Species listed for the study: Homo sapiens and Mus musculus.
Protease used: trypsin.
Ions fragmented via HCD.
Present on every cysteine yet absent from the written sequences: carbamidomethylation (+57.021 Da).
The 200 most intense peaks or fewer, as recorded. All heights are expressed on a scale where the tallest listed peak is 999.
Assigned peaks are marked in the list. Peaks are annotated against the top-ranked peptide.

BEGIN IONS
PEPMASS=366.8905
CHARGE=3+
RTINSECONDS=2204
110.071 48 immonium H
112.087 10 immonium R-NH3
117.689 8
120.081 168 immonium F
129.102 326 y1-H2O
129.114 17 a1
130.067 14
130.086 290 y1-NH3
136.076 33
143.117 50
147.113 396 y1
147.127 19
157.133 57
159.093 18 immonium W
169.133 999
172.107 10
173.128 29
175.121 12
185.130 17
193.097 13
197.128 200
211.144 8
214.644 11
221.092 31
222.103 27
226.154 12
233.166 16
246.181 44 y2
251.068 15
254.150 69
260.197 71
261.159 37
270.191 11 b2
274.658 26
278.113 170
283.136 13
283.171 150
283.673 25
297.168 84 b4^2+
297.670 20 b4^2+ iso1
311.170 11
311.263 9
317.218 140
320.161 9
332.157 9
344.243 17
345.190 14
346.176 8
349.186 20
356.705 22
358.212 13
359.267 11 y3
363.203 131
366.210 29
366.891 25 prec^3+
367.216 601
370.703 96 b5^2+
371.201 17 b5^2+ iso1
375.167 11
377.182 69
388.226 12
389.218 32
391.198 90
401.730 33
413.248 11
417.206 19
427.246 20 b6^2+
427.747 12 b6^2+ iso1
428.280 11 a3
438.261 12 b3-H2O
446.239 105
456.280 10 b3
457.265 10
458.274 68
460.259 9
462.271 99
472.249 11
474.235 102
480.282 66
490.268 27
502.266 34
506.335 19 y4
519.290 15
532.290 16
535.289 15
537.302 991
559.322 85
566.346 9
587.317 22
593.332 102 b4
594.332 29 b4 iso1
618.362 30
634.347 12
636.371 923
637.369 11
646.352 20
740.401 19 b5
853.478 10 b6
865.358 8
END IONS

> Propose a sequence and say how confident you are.
RLWHFLVK (confident)

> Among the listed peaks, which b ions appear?
b2, b3, b4, b5 and b6.

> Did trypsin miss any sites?
The number of missed sites is 1: after R1.